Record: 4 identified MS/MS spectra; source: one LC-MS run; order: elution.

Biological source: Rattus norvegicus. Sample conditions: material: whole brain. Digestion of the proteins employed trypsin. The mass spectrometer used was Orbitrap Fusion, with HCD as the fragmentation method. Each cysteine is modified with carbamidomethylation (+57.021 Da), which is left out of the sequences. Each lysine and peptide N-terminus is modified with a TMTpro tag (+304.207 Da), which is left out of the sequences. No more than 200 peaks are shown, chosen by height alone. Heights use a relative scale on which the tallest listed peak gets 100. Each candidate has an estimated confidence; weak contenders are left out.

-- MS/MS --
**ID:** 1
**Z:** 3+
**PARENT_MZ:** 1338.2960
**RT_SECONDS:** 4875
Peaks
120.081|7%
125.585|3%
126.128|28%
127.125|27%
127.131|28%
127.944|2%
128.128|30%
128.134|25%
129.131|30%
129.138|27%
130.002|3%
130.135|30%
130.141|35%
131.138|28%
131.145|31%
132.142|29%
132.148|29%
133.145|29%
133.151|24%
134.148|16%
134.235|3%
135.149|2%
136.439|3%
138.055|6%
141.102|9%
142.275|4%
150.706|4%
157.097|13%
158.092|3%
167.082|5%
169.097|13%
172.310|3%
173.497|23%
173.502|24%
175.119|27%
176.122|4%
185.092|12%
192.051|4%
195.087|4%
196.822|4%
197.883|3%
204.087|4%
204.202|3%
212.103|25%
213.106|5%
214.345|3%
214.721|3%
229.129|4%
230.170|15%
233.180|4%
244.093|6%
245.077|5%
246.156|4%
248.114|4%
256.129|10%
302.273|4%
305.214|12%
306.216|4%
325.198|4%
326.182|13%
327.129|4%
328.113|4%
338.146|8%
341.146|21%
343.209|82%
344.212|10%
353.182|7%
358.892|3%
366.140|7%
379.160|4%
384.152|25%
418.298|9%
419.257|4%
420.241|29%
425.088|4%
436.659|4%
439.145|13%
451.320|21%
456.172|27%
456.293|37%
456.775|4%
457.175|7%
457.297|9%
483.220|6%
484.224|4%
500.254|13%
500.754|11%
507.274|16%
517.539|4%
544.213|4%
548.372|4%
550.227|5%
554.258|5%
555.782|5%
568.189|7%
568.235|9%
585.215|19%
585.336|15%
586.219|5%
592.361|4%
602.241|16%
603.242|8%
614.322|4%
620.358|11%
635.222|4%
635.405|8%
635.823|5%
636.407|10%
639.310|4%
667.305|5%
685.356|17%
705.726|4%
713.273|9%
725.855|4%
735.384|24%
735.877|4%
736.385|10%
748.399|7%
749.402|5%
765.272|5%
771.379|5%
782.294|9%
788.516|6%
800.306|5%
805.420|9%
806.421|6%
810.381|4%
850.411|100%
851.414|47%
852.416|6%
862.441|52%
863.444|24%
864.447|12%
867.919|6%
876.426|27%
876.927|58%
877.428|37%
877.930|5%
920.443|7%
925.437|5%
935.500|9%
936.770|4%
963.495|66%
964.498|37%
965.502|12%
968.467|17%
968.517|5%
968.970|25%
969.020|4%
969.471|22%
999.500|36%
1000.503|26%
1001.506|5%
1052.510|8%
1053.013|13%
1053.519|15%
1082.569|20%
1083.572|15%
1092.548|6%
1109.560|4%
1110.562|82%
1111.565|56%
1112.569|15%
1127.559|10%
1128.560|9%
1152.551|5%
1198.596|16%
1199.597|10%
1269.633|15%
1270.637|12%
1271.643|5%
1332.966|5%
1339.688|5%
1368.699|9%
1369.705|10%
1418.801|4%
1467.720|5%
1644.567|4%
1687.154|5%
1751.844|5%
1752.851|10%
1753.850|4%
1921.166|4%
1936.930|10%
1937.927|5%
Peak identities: 120.08 [imm F], 126.13 [reporter], 127.13 [reporter], 127.13 [reporter], 128.13 [reporter], 128.13 [reporter], 129.13 [reporter], 129.14 [reporter], 130.14 [reporter], 130.14 [reporter], 131.14 [reporter], 131.15 [reporter], 132.14 [reporter], 132.15 [reporter], 133.15 [reporter], 133.15 [reporter], 134.15 [reporter], 135.15 [reporter], 141.10 [PA-CO internal], 157.10 [SP-CO internal], 158.09 [y1-NH3], 167.08 [SP-H2O internal], 169.10 [PA internal], 175.12 [y1], 176.12 [y1 isotope], 185.09 [SP internal], 195.09 [HG internal], 212.10 [PN internal], 213.11 [PN internal isotope], 229.13 [y2-NH3], 244.09 [NE internal], 245.08 [ED internal], 246.16 [y2], 256.13 [SPA internal], 305.21 [intact tag], 306.22 [intact tag isotope], 325.20 [y3-H2O], 326.18 [y3-NH3], 341.15 [PNE internal], 343.21 [y3], 344.21 [y3 isotope], 353.18 [SPAP internal], 384.15 [PGGGD internal], 420.24 [b1], 456.17 [PNED internal], 456.29 [y4], 457.18 [PNED internal isotope], 457.30 [y4 isotope], 483.22 [PGGGDV internal], 500.25 [y9++], 500.75 [y9++ isotope], 507.27 [b2], 585.22 [PNEDE internal], 585.34 [y5], 586.22 [PNEDE internal isotope], 592.36 [a3], 620.36 [b3], 713.27 [PNEDEQ internal], 735.38 [b4], 736.39 [b4 isotope], 748.40 [y6], 749.40 [y6 isotope], 805.42 [y7], 806.42 [y7 isotope], 850.41 [b5], 851.41 [b5 isotope], 852.42 [b5 2nd isotope], 862.44 [y8], 863.44 [y8 isotope], 864.45 [y8 2nd isotope], 867.92 [y18-NH3++], 876.43 [y18++], 935.50 [a6], 963.50 [b6], 964.50 [b6 isotope], 965.50 [b6 2nd isotope], 968.47 [y20++], 968.97 [y20++ isotope], 969.47 [y20++ 2nd isotope], 999.50 [y9], 1000.50 [y9 isotope], 1001.51 [y9 2nd isotope], 1052.51 [y22++], 1053.01 [y22++ isotope], 1053.52 [y22++ 2nd isotope], 1082.57 [a7], 1083.57 [a7 isotope], 1092.55 [b7-H2O], 1110.56 [b7], 1111.57 [b7 isotope], 1112.57 [b7 2nd isotope], 1127.56 [y10], 1128.56 [y10 isotope], 1198.60 [y11], 1199.60 [y11 isotope], 1269.63 [y12], 1270.64 [y12 isotope], 1271.64 [y12 2nd isotope], 1368.70 [y13], 1369.71 [y13 isotope], 1751.84 [y18]
Likeliest peptide: DSLDDLFPNEDEQSPAPSPGGGDVAAQHGGYEIPAR (99%)
Molecular formula: C166[13C]7H259N45[15N]2O63
Monoisotopic mass: 4011.8683 Da
Backbone bonds with an ion: 23 of 35
Measured neutral mass: 4011.866 Da

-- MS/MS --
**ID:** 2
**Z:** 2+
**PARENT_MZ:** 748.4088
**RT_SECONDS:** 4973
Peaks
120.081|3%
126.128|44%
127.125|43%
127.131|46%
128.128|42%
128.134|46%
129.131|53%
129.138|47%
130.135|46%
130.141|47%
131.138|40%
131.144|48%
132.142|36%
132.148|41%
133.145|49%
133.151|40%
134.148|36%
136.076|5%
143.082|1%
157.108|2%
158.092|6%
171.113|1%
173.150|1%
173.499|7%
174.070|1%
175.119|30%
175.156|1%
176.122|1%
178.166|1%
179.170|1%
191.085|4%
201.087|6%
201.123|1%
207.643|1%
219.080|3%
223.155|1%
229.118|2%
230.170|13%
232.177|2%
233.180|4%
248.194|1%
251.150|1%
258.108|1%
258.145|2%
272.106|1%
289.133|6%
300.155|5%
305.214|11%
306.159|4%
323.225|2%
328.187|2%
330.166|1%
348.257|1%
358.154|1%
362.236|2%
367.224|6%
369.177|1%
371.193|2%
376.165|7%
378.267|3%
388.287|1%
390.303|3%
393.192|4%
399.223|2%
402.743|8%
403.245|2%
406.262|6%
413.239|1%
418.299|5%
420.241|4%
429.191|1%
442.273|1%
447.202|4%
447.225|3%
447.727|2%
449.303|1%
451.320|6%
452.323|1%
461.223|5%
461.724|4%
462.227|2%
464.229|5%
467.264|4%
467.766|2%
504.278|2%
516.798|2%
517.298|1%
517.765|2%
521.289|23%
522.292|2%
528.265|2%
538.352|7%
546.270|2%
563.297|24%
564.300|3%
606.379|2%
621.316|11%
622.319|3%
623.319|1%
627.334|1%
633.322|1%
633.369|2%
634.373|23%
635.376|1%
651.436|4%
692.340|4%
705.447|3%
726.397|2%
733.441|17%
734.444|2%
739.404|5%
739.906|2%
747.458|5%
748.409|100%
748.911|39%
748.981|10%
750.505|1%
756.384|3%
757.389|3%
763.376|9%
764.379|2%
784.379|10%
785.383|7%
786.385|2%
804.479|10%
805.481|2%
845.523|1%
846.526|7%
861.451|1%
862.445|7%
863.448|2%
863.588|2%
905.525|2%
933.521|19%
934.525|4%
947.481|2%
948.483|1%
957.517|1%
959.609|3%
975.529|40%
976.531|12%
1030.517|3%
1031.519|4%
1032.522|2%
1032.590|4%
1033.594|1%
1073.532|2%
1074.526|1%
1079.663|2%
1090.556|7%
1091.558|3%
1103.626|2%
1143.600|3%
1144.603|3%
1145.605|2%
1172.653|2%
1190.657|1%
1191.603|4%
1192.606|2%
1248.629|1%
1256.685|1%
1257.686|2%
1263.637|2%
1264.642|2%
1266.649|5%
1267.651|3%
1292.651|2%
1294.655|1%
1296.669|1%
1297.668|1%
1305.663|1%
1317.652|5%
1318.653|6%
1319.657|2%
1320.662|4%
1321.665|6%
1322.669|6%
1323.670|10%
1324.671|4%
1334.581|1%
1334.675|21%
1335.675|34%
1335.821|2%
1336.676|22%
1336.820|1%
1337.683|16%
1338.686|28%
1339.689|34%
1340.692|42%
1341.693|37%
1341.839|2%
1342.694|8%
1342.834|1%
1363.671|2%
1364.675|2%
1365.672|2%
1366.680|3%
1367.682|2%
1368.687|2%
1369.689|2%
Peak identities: 126.13 [reporter], 127.13 [reporter], 127.13 [reporter], 128.13 [reporter], 128.13 [reporter], 129.13 [reporter], 129.14 [reporter], 130.14 [reporter], 130.14 [reporter], 131.14 [reporter], 131.14 [reporter], 132.14 [reporter], 132.15 [reporter], 133.15 [reporter], 133.15 [reporter], 134.15 [reporter], 157.11 [y1-H2O], 158.09 [y1-NH3], 175.12 [y1], 176.12 [y1 isotope], 258.15 [VAS internal], 289.13 [y2-NH3], 300.16 [VAE internal], 305.21 [intact tag], 306.16 [y2], 328.19 [DLV internal], 371.19 [AEVA internal], 376.17 [y3-NH3], 378.27 [a1], 393.19 [y3], 399.22 [DLVA internal], 406.26 [b1], 413.24 [LVAE internal], 447.20 [y4-NH3], 464.23 [y4], 521.29 [b2], 522.29 [b2 isotope], 546.27 [y5-NH3], 563.30 [y5], 564.30 [y5 isotope], 606.38 [a3], 634.37 [b3], 635.38 [b3 isotope], 692.34 [y6], 705.45 [a4], 733.44 [b4], 734.44 [b4 isotope], 739.40 [precursor-H2O++], 739.91 [precursor-H2O++ isotope], 748.41 [precursor++], 748.91 [precursor++ isotope], 763.38 [y7], 764.38 [y7 isotope], 804.48 [b5], 805.48 [b5 isotope], 862.45 [y8], 863.45 [y8 isotope], 905.53 [a6], 933.52 [b6], 934.53 [b6 isotope], 957.52 [y9-H2O], 975.53 [y9], 976.53 [y9 isotope], 1032.59 [b7], 1033.59 [b7 isotope], 1073.53 [y10-NH3], 1090.56 [y10], 1091.56 [y10 isotope], 1103.63 [b8], 1172.65 [b9-H2O], 1190.66 [b9]
Likeliest peptide: TDLVAEVASMR (99%)
Molecular formula: C57[13C]7H111N15[15N]2O21S
Monoisotopic mass: 1494.8037 Da
Backbone bonds with an ion: 10 of 10
Measured neutral mass: 1494.803 Da

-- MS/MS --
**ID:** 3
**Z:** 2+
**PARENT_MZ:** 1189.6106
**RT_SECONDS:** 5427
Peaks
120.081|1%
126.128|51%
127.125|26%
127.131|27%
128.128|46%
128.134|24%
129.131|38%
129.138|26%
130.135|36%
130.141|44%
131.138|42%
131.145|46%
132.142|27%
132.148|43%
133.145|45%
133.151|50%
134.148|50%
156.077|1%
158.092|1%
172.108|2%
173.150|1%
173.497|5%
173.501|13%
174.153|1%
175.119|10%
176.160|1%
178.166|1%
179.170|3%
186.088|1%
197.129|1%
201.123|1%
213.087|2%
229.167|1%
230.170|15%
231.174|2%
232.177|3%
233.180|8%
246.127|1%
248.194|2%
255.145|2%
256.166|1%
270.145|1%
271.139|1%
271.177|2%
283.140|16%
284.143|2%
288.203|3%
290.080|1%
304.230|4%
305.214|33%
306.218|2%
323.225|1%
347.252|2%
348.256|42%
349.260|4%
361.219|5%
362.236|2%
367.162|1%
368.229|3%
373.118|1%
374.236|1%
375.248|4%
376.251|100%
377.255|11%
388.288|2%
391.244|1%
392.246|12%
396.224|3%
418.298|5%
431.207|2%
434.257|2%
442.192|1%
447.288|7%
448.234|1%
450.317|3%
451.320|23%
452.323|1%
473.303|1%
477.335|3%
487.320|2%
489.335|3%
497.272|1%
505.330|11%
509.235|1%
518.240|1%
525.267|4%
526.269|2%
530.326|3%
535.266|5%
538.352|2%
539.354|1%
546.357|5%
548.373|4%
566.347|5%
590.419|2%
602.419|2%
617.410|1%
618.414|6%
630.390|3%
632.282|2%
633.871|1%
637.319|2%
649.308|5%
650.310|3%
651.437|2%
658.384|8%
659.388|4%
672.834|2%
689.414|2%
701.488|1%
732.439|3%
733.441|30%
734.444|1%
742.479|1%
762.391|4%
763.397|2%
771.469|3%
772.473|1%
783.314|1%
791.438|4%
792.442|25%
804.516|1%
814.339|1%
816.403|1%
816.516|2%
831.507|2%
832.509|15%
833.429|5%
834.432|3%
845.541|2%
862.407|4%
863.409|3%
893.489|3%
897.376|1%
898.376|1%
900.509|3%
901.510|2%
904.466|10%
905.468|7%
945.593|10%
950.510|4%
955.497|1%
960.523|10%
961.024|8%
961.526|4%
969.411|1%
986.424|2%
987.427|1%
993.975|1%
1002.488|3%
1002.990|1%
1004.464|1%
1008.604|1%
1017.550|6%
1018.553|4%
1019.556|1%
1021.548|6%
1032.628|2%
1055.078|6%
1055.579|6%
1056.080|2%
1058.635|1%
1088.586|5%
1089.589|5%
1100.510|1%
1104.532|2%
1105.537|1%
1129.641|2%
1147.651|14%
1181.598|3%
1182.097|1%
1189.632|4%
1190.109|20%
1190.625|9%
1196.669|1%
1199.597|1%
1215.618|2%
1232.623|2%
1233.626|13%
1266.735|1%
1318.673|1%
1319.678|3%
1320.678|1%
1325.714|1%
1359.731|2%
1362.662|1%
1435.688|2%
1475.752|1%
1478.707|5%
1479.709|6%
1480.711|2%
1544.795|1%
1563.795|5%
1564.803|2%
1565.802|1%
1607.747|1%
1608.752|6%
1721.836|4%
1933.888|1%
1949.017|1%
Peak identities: 126.13 [reporter], 127.13 [reporter], 127.13 [reporter], 128.13 [reporter], 128.13 [reporter], 129.13 [reporter], 129.14 [reporter], 130.14 [reporter], 130.14 [reporter], 131.14 [reporter], 131.15 [reporter], 132.14 [reporter], 132.15 [reporter], 133.15 [reporter], 133.15 [reporter], 134.15 [reporter], 158.09 [y1-NH3], 175.12 [y1], 256.17 [AIA internal], 271.18 [y2-NH3], 283.14 [PGQ internal], 284.14 [PGQ internal isotope], 288.20 [y2], 305.21 [intact tag], 306.22 [intact tag isotope], 348.26 [a1], 349.26 [a1 isotope], 376.25 [b1], 377.26 [b1 isotope], 396.22 [PGQL internal], 431.21 [y3-NH3], 448.23 [y3], 473.30 [b2], 518.24 [y4-NH3], 525.27 [PGQLE internal], 526.27 [PGQLE internal isotope], 530.33 [b3], 535.27 [y4], 630.39 [a4], 632.28 [y5-NH3], 649.31 [y5], 650.31 [y5 isotope], 658.38 [b4], 659.39 [b4 isotope], 762.39 [y6], 763.40 [y6 isotope], 771.47 [b5], 772.47 [b5 isotope], 816.40 [y7-NH3], 833.43 [y7], 834.43 [y7 isotope], 900.51 [b6], 901.51 [b6 isotope], 904.47 [y8], 905.47 [y8 isotope], 1017.55 [y9], 1018.55 [y9 isotope], 1019.56 [y9 2nd isotope], 1088.59 [y10], 1089.59 [y10 isotope], 1318.67 [y12], 1478.71 [y13], 1479.71 [y13 isotope], 1480.71 [y13 2nd isotope], 1607.75 [y14]
Likeliest peptide: APGQLECETAIAALNSCLR (99%)
Molecular formula: C93[13C]7H169N27[15N]2O33S2
Monoisotopic mass: 2377.2055 Da
Backbone bonds with an ion: 17 of 18
Measured neutral mass: 2377.207 Da

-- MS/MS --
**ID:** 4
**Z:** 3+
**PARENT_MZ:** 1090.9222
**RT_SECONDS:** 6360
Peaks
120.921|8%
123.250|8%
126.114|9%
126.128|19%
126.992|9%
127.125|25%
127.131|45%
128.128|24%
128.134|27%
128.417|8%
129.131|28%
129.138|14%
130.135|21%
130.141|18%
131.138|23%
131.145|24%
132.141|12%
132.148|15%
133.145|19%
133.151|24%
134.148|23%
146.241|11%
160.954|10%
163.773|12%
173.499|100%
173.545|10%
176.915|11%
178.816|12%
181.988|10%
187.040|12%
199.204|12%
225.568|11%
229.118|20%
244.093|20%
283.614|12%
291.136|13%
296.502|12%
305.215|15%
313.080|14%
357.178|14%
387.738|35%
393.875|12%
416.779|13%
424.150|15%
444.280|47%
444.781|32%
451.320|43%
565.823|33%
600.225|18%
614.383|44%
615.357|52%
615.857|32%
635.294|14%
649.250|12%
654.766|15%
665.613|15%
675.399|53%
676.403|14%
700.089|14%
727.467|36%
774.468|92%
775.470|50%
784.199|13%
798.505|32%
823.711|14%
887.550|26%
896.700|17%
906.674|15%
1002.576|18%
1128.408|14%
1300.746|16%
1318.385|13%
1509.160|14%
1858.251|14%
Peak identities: 126.13 [reporter], 127.13 [reporter], 127.13 [reporter], 128.13 [reporter], 128.13 [reporter], 129.13 [reporter], 129.14 [reporter], 130.14 [reporter], 130.14 [reporter], 131.14 [reporter], 131.15 [reporter], 132.14 [reporter], 132.15 [reporter], 133.15 [reporter], 133.15 [reporter], 134.15 [reporter], 305.22 [intact tag], 357.18 [IDQ internal], 451.32 [y1], 614.38 [y2], 675.40 [b4], 676.40 [b4 isotope], 727.47 [y3], 774.47 [b5], 775.47 [b5 isotope], 798.51 [y4], 887.55 [b6], 1002.58 [b7], 1300.75 [b10]
Likeliest peptide: ELGAVIDQVAAALWDQGSTNEALYK (90%)
Molecular formula: C134[13C]14H234N32[15N]4O46
Monoisotopic mass: 3269.7429 Da
Backbone bonds with an ion: 9 of 24
Measured neutral mass: 3269.745 Da